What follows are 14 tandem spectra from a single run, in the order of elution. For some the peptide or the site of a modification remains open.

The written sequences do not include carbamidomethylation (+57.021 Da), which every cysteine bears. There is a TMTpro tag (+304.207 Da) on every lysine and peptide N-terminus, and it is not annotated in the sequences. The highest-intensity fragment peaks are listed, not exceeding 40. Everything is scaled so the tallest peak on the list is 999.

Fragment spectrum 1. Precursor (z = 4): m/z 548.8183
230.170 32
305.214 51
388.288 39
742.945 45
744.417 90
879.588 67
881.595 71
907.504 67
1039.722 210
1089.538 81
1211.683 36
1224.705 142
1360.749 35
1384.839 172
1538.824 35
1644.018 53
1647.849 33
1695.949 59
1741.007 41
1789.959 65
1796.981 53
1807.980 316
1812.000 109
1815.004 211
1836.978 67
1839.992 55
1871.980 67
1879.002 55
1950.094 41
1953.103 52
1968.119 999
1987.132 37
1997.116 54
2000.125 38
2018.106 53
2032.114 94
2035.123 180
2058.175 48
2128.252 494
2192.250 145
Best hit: M(+15.99)LQDTEDKRK
Match confidence: 90%
PTMs: oxidation on M1; Calculated monoisotopic mass: 2191.2452 Da; Observed mass: 2191.244 Da; Order not shown by the fragments: L2-D4, T5-D7, K8-K10
Annotation: 305.214 -> whole tag; 744.417 -> b_4-CH4SO; 1039.722 -> y_3; 1089.538 -> b_7-CH4SO; 1384.839 -> y_6; 1741.007 -> y_9; 2192.250 -> precursor

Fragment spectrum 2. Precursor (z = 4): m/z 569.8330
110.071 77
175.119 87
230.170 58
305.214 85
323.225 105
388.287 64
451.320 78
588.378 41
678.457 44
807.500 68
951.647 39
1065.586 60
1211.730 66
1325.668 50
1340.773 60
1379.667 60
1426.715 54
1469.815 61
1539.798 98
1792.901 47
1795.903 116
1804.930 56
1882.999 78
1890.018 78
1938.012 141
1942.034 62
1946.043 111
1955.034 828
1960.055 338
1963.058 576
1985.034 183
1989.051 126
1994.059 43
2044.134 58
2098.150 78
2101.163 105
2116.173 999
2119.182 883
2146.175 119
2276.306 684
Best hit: KLTMEEEEAKR
Match confidence: 90%
PTMs: only the fixed ones; Calculated monoisotopic mass: 2275.3028 Da; Observed mass: 2275.303 Da; Order not shown by the fragments: M4-E5, A9-K10
Annotation: 175.119 -> y_1; 305.214 -> whole tag; 678.457 -> y_3; 807.500 -> y_4; 951.647 -> b_3; 1065.586 -> y_6; 1211.730 -> b_5; 1325.668 -> y_8; 1340.773 -> b_6; 1426.715 -> y_9; 1469.815 -> b_7; 1539.798 -> y_10; 2276.306 -> precursor

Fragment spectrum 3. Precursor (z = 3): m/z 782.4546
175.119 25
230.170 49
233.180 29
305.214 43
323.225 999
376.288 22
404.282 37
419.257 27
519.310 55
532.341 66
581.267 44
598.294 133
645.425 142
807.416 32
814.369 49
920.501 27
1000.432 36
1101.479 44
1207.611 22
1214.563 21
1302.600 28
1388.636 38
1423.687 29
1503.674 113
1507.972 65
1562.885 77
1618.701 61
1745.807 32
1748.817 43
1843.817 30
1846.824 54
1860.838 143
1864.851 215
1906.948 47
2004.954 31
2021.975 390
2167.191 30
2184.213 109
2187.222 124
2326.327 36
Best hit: SSPVTVNQTDKEK
Match confidence: 60%
Other possibilities: ARVSTM(+15.99)DLVLRHAVSTLR 10%; other 30%
More than one peptide fits the precursor and some of the fragments.
Observed mass: 2344.342 Da
Annotation for the leading candidate: 305.214 -> whole tag

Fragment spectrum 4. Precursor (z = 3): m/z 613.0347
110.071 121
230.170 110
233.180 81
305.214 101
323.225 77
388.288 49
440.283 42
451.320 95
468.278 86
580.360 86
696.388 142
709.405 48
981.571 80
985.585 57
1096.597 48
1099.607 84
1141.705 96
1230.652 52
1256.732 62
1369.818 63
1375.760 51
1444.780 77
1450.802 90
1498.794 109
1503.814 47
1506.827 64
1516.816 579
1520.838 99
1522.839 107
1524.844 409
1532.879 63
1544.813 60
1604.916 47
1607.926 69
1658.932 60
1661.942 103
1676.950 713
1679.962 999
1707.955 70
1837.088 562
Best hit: YLDKEEK
Match confidence: 90%
PTMs: only the fixed ones; Calculated monoisotopic mass: 1836.0815 Da; Protein: Serine palmitoyltransferase 1 (Sptlc1, D4A2H2); Species: Rattus norvegicus; Observed mass: 1836.082 Da; Order not shown by the fragments: none
Annotation: 305.214 -> whole tag; 440.283 -> a_1; 451.320 -> y_1; 468.278 -> b_1; 580.360 -> y_2; 696.388 -> b_3; 709.405 -> y_3; 1141.705 -> y_4; 1256.732 -> y_5; 1369.818 -> y_6; 1837.088 -> precursor

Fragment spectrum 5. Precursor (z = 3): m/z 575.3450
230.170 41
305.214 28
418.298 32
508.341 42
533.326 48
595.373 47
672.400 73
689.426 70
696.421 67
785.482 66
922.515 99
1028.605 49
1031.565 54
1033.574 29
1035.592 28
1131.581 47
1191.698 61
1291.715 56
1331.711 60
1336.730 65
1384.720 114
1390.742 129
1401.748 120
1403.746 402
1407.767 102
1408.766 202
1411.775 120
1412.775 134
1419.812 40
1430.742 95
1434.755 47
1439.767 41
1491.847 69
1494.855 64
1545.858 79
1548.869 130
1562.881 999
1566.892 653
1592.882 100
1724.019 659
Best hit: IDRLPETSGK
Match confidence: 90%
PTMs: only the fixed ones; Calculated monoisotopic mass: 1723.0125 Da; Observed mass: 1723.013 Da; Order not shown by the fragments: P5-E6, G9-K10
Annotation: 305.214 -> whole tag; 418.298 -> b_1; 508.341 -> y_2; 533.326 -> b_2; 595.373 -> y_3; 672.400 -> b_3-NH3; 689.426 -> b_3; 696.421 -> y_4; 785.482 -> b_4-NH3; 922.515 -> y_6; 1028.605 -> b_6; 1035.592 -> y_7; 1191.698 -> y_8; 1724.019 -> precursor

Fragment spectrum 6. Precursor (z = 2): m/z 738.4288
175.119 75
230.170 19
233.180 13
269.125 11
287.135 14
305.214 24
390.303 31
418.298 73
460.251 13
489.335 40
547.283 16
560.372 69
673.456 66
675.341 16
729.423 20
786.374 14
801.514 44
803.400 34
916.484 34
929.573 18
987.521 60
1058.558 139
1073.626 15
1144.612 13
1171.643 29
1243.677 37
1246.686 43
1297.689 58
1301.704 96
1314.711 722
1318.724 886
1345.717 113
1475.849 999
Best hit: LAAIQQSGVER
Match confidence: 99%
PTMs: only the fixed ones; Calculated monoisotopic mass: 1474.8428 Da; Observed mass: 1474.843 Da; Order not shown by the fragments: V9-E10
Annotation: 175.119 -> y_1; 287.135 -> y_2-NH3; 305.214 -> whole tag; 390.303 -> a_1; 418.298 -> b_1; 460.251 -> y_4; 489.335 -> b_2; 547.283 -> y_5; 560.372 -> b_3; 673.456 -> b_4; 675.341 -> y_6; 729.423 -> precursor-H2O²⁺; 786.374 -> y_7-NH3; 801.514 -> b_5; 803.400 -> y_7; 916.484 -> y_8; 929.573 -> b_6; 987.521 -> y_9; 1058.558 -> y_10; 1073.626 -> b_8; 1475.849 -> precursor

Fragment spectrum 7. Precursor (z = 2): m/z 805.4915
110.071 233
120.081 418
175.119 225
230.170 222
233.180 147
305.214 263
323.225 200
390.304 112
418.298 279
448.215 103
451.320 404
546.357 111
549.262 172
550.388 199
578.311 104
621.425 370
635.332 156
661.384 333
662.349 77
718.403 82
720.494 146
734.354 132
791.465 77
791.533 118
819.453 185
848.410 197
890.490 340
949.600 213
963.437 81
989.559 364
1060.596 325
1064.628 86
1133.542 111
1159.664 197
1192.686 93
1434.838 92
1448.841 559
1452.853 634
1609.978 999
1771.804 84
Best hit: LQDGTAVAVK
Match confidence: 99%
PTMs: only the fixed ones; Calculated monoisotopic mass: 1608.9696 Da; Protein: AarF domain containing kinase 5 (Adck5, G3V9I7); Species: Rattus norvegicus; Observed mass: 1608.968 Da; Order not shown by the fragments: none
Annotation: 305.214 -> whole tag; 390.304 -> a_1; 418.298 -> b_1; 451.320 -> y_1; 546.357 -> b_2; 550.388 -> y_2; 621.425 -> y_3; 661.384 -> b_3; 718.403 -> b_4; 720.494 -> y_4; 791.533 -> y_5; 819.453 -> b_5; 890.490 -> b_6; 949.600 -> y_7; 989.559 -> b_7; 1060.596 -> b_8; 1064.628 -> y_8; 1159.664 -> b_9; 1192.686 -> y_9; 1609.978 -> precursor

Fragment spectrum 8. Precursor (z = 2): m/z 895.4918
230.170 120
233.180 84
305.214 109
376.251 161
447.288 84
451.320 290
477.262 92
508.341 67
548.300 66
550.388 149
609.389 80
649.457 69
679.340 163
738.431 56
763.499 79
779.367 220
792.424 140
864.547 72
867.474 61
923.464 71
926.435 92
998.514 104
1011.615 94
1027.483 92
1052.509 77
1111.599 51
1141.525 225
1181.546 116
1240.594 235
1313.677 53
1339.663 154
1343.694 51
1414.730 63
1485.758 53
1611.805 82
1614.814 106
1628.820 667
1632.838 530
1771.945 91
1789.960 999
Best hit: AAGCDFTNVVK
Match confidence: 99%
PTMs: only the fixed ones; Calculated monoisotopic mass: 1788.9690 Da; Observed mass: 1788.969 Da; Order not shown by the fragments: G3-D5
Annotation: 305.214 -> whole tag; 376.251 -> b_1; 447.288 -> b_2; 451.320 -> y_1; 550.388 -> y_2; 649.457 -> y_3; 763.499 -> y_4; 779.367 -> b_5; 864.547 -> y_5; 926.435 -> b_6; 1011.615 -> y_6; 1027.483 -> b_7; 1141.525 -> b_8; 1240.594 -> b_9; 1339.663 -> b_10; 1343.694 -> y_9; 1414.730 -> y_10
Likely co-fragmented peptide: GDAMIMEETGK, 2+, precursor 895.47. Ions: 477.262 -> b_2; 508.341 -> y_2; 548.300 -> b_3; 609.389 -> y_3; 679.340 -> b_4; 738.431 -> y_4; 792.424 -> b_5; 867.474 -> y_5; 923.464 -> b_6; 998.514 -> y_6; 1052.509 -> b_7; 1111.599 -> y_7; 1181.546 -> b_8; 1313.677 -> y_9

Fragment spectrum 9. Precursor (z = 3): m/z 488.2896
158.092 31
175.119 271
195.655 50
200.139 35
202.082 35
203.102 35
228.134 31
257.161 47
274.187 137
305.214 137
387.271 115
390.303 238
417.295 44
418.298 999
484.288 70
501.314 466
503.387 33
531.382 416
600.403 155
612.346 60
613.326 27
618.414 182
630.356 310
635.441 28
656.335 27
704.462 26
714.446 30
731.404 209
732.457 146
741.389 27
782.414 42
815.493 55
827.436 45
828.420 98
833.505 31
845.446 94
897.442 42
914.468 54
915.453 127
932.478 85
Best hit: IISNTENLVR
Match confidence: 99%
PTMs: only the fixed ones; Calculated monoisotopic mass: 1461.8476 Da; Observed mass: 1461.847 Da; Order not shown by the fragments: none
Annotation: 158.092 -> y_1-NH3; 175.119 -> y_1; 200.139 -> int(NL-CO); 202.082 -> int(SN); 228.134 -> int(NL); 257.161 -> y_2-NH3; 274.187 -> y_2; 305.214 -> whole tag; 387.271 -> y_3; 390.303 -> a_1; 418.298 -> b_1; 484.288 -> y_4-NH3; 501.314 -> y_4; 503.387 -> a_2; 531.382 -> b_2; 600.403 -> b_3-H2O; 612.346 -> y_5-H2O; 613.326 -> y_5-NH3; 618.414 -> b_3; 630.356 -> y_5; 704.462 -> a_4; 714.446 -> b_4-H2O; 731.404 -> y_6; 732.457 -> b_4; 815.493 -> b_5-H2O; 827.436 -> y_7-H2O; 828.420 -> y_7-NH3; 833.505 -> b_5; 845.446 -> y_7; 914.468 -> y_8-H2O; 915.453 -> y_8-NH3; 932.478 -> y_8

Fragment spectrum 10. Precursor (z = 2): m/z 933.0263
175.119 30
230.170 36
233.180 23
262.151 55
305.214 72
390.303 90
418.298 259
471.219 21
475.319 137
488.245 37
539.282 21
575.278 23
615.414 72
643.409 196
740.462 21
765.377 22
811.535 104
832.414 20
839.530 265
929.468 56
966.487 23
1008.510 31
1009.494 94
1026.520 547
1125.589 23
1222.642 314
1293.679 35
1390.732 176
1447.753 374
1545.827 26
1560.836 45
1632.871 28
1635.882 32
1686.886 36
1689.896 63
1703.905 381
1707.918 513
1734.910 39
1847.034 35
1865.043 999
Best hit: LGPAPVPPGSLSPESR
Match confidence: 99%
PTMs: only the fixed ones; Calculated monoisotopic mass: 1864.0379 Da; Protein: ADP-dependent glucokinase (Adpgk, G3V784); Species: Rattus norvegicus; Observed mass: 1864.038 Da; Order not shown by the fragments: G9-L11, P13-E14
Annotation: 175.119 -> y_1; 262.151 -> y_2; 305.214 -> whole tag; 390.303 -> a_1; 418.298 -> b_1; 471.219 -> y_4-NH3; 475.319 -> b_2; 488.245 -> y_4; 539.282 -> int(PPGSLS); 575.278 -> y_5; 615.414 -> a_4; 643.409 -> b_4; 740.462 -> b_5; 811.535 -> a_6; 832.414 -> y_8; 839.530 -> b_6; 929.468 -> y_9; 1008.510 -> y_10-H2O; 1009.494 -> y_10-NH3; 1026.520 -> y_10; 1125.589 -> y_11; 1222.642 -> y_12; 1293.679 -> y_13; 1390.732 -> y_14; 1447.753 -> y_15; 1865.043 -> precursor

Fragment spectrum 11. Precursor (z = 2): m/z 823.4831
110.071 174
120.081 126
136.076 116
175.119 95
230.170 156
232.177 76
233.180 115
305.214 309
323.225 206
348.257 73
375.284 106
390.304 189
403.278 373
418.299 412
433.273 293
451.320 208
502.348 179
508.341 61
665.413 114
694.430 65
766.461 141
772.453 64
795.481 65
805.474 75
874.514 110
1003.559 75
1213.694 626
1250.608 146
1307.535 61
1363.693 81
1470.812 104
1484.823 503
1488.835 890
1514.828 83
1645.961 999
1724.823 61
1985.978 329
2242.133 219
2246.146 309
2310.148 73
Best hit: QPIEIYGPVGLR
Match confidence: 90%
PTMs: only the fixed ones; Calculated monoisotopic mass: 1644.9524 Da; Protein: Zinc phosphodiesterase ELAC protein 1 (Elac1, D3ZB91); Species: Rattus norvegicus; Observed mass: 1644.952 Da; Order not shown by the fragments: P2-I3, I5-L11
Annotation: 136.076 -> immonium Y; 175.119 -> y_1; 305.214 -> whole tag; 433.273 -> b_1; 772.453 -> b_4; 874.514 -> y_8; 1003.559 -> y_9; 1213.694 -> y_11; 1645.961 -> precursor

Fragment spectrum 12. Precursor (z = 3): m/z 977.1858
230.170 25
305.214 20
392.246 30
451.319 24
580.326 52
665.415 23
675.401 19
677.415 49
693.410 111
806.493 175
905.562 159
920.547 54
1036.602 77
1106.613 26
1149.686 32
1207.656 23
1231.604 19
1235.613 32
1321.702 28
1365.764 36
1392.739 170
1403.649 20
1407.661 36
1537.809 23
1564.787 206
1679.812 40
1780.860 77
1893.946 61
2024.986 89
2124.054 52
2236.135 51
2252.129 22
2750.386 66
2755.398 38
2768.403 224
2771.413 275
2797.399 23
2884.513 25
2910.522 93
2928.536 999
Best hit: STSILVMLTDGDANTGESRPEK
Match confidence: 99%
PTMs: only the fixed ones; Calculated monoisotopic mass: 2928.5359 Da; Protein: Inter-alpha-trypsin inhibitor heavy chain H3 (Itih3, Q63416); Species: Rattus norvegicus; Observed mass: 2928.536 Da; Order not shown by the fragments: T2-S3, G11-D12, G16-E17, S18-R19, P20-E21
Annotation: 305.214 -> whole tag; 392.246 -> b_1; 451.319 -> y_1; 580.326 -> b_3; 665.415 -> a_4; 675.401 -> b_4-H2O; 677.415 -> y_3; 693.410 -> b_4; 806.493 -> b_5; 905.562 -> b_6; 920.547 -> y_5; 1036.602 -> b_7; 1106.613 -> y_7; 1149.686 -> b_8; 1207.656 -> y_8; 1231.604 -> b_21-NH3²⁺; 1321.702 -> y_9; 1365.764 -> b_10; 1392.739 -> y_10; 1537.809 -> b_12; 1564.787 -> y_12; 1679.812 -> y_13; 1780.860 -> y_14; 1893.946 -> y_15; 2024.986 -> y_16; 2124.054 -> y_17

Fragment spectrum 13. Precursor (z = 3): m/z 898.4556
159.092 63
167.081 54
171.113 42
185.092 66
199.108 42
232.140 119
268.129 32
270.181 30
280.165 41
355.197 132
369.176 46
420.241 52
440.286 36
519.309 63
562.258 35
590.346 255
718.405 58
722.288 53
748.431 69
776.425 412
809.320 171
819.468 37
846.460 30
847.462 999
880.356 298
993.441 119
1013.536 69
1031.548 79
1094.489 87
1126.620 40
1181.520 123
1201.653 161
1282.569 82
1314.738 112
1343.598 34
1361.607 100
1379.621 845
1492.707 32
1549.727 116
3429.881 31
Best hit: DVAWAPSIGLPTSTIASCSQDGR
Match confidence: 99%
PTMs: only the fixed ones; Calculated monoisotopic mass: 2692.3451 Da; Protein: Protein SEC13 homolog (Sec13, Q5XFW8); Species: Rattus norvegicus; Observed mass: 2692.345 Da; Order not shown by the fragments: P6-S7, S19-D21, G22-R23
Annotation: 159.092 -> immonium W; 167.081 -> int(PS-H2O); 171.113 -> int(VA); 185.092 -> int(PS); 199.108 -> int(PT); 232.140 -> y_2; 355.197 -> int(PSIG); 420.241 -> b_1; 519.309 -> b_2; 562.258 -> y_5; 590.346 -> b_3; 722.288 -> y_6; 748.431 -> a_4; 776.425 -> b_4; 809.320 -> y_7; 819.468 -> a_5; 847.462 -> b_5; 880.356 -> y_8; 993.441 -> y_9; 1013.536 -> b_7-H2O; 1031.548 -> b_7; 1094.489 -> y_10; 1126.620 -> b_8-H2O; 1181.520 -> y_11; 1201.653 -> b_9; 1282.569 -> y_12; 1314.738 -> b_10; 1361.607 -> y_13-H2O; 1379.621 -> y_13; 1492.707 -> y_14; 1549.727 -> y_15

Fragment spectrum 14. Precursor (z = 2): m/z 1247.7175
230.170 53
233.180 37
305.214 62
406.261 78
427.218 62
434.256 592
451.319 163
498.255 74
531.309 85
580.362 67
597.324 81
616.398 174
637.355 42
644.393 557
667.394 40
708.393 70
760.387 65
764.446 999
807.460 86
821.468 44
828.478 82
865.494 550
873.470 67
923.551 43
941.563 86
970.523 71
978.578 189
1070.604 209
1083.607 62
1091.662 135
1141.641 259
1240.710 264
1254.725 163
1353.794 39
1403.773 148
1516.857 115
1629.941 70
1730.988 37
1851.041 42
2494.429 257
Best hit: EPLPSLEAVYLITPSEK
Match confidence: 99%
PTMs: only the fixed ones; Calculated monoisotopic mass: 2493.4227 Da; Protein: Syntaxin-binding protein 1 (Stxbp1, P61765); Species: Rattus norvegicus; Observed mass: 2493.420 Da; Order not shown by the fragments: P4-S5
Annotation: 305.214 -> whole tag; 406.261 -> a_1; 427.218 -> int(PSLE); 434.256 -> b_1; 451.319 -> y_1; 498.255 -> int(PSLEA); 531.309 -> b_2; 580.362 -> y_2; 597.324 -> int(PSLEAV); 616.398 -> a_3; 637.355 -> int(PLPSLE); 644.393 -> b_3; 667.394 -> y_3; 764.446 -> y_4; 828.478 -> b_5; 865.494 -> y_5; 923.551 -> b_6-H2O; 941.563 -> b_6; 978.578 -> y_6; 1070.604 -> b_7; 1091.662 -> y_7; 1141.641 -> b_8; 1240.710 -> b_9; 1254.725 -> y_8; 1353.794 -> y_9; 1403.773 -> b_10; 1516.857 -> b_11; 1629.941 -> b_12; 1730.988 -> b_13; 1851.041 -> y_14; 2494.429 -> precursor

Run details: This sample is of Rattus norvegicus origin. Protein cleavage by trypsin. The instrument in this experiment was Q Exactive HF.